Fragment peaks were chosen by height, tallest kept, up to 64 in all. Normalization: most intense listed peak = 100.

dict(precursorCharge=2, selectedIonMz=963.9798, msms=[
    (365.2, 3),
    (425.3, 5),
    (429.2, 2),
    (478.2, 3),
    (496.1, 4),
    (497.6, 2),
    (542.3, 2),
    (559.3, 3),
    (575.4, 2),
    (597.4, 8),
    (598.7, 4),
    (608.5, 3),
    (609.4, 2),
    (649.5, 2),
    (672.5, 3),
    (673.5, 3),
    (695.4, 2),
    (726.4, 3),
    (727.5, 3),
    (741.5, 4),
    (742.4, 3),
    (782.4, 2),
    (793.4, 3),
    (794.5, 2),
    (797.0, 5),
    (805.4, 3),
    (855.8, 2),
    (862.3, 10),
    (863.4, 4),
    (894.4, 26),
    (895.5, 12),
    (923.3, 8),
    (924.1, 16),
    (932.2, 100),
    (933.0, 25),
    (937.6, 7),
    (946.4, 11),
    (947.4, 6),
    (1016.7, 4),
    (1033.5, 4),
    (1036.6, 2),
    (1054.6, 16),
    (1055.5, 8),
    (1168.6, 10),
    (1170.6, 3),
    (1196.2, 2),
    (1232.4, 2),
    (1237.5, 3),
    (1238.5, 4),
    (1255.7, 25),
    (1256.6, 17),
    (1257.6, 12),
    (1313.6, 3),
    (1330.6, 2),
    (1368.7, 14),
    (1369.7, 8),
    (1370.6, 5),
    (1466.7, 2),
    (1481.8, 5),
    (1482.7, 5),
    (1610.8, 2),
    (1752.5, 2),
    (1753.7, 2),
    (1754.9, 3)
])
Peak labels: y(3) 425.3, y(5) 597.4, y(6) 726.4, y(8) 894.4, y(9) 1054.6, y(10) 1168.6, y(11) 1255.7, y(12) 1368.7, y(13) 1481.8, y(14)++ 805.4, y(15)++ 862.3, b(5) 559.3, b(6) 672.5, b(9) 1033.5, b(12) 1330.6, y(4)-H2O 478.2, y(9)-H2O 1036.6, y(11)-H2O 1237.5, y(11)-NH3 1238.5, b(4)-NH3 429.2, b(5)-NH3 542.3, b(12)-NH3 1313.6, y(8) iso1 895.5, y(9) iso1 1055.5, y(11) iso1 1256.6, y(12) iso1 1369.7, y(13) iso1 1482.7
Likeliest peptide: GM[Oxidation]LQLLSNC[Carbamidomethyl]PAETAHLR
P(correct): 0.99
Modified residues: oxidation on M2 and carbamidomethylation on C9
Theoretical neutral mass: 1925.9452 Da
Error: -0.1 ppm
Precursor neutral mass: 1925.945 Da
Residues whose order the peaks leave open: G1-M2, P10-A11, T13-A14, H15-R17

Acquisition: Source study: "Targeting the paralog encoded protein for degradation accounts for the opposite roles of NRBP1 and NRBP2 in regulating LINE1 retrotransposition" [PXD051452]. The sample under study is from Homo sapiens. Sample details: strain: MCF-7; material: cells; extract: immunoprecipitate, in-gel trypsin digest. Proteins were digested with trypsin. Fragment m/z values are accurate only to about 0.5.